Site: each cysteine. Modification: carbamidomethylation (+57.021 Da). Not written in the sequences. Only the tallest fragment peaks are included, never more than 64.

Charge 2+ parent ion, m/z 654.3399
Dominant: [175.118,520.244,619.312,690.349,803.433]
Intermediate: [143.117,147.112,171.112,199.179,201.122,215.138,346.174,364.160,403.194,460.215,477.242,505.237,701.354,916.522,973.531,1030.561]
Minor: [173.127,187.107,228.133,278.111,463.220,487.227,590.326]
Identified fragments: y1 175.118, y5 463.220, y6 520.244, y7 619.312, y8 690.349, y9 803.433, y10 916.522, y11 973.531, y12 1030.561, b3 278.111, b6 505.237, b6-H2O 487.227, a6 477.242, int(GI-CO) 143.117, int(GI) 171.112, int(GGI) 228.133
Sequence: GGYGGILAVGGGSSR
Certainty: confident
Formula: C55H90N18O19
Monoisotopic mass: 1306.6630 Da
Precursor error: +1.7 ppm
Bond coverage: 9 of 14
Precursor neutral mass: 1306.665 Da
Residues whose order the peaks leave open: G1-Y3, G11-S14

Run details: Sample details: organism: Homo sapiens; material: dental calculus (archaeological); extract: SP3 protein extraction, trypsin digest. The peptides result from digestion with trypsin. MS/MS acquired on Q Exactive.